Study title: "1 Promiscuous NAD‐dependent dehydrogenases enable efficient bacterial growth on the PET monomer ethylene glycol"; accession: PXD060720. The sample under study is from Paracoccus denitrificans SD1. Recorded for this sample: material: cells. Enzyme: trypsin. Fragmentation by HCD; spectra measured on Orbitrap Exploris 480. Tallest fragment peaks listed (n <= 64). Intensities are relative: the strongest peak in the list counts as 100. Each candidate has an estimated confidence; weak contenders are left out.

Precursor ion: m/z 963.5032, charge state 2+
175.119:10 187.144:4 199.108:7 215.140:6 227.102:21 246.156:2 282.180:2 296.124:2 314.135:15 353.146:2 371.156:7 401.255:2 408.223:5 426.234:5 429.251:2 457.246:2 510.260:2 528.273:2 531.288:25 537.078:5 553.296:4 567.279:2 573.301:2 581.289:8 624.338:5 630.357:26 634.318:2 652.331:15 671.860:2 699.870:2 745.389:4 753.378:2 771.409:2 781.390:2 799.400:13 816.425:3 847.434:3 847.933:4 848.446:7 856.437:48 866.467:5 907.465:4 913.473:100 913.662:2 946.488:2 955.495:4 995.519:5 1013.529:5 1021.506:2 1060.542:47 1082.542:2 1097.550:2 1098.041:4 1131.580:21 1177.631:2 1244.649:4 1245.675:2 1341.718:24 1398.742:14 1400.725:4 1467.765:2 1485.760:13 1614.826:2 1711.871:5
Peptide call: LTPESGPLAFPADVPTSAR, probability 99%
Mods: none | Elemental formula: C86H136N22O28 | Error: +1.2 ppm | Cleavages seen: 15 of 18 | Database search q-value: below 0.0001 | Species: Paracoccus denitrificans | Observed mass: 1924.992 Da | Stretches of unproven order: L1-T2, P15-S17
Matched peaks:
175.119: y(1)
246.156: y(2)
531.288: y(5)
630.357: y(6)
745.389: y(7)
816.425: y(8)
913.473: y(9)
457.246: y(9)^2+
1060.542: y(10)
1131.580: y(11)
1244.649: y(12)
1341.718: y(13)
1398.742: y(14)
699.870: y(14)^2+
1485.760: y(15)
1614.826: y(16)
1711.871: y(17)
856.437: y(17)^2+
215.140: b(2)
528.273: b(5)
866.467: b(9)
1013.529: b(10)
799.400: y(8)-NH3
1467.765: y(15)-H2O
847.434: y(17)-H2O^2+
847.933: y(17)-NH3^2+
510.260: b(5)-H2O
567.279: b(6)-H2O
848.446: b(9)-H2O
995.519: b(10)-H2O
187.144: a(2)
199.108: int. TP
227.102: int. PE
282.180: int. PLA
296.124: int. PES-H2O
314.135: int. PES
371.156: int. PESG
429.251: int. PLAF
581.289: int. PESGPL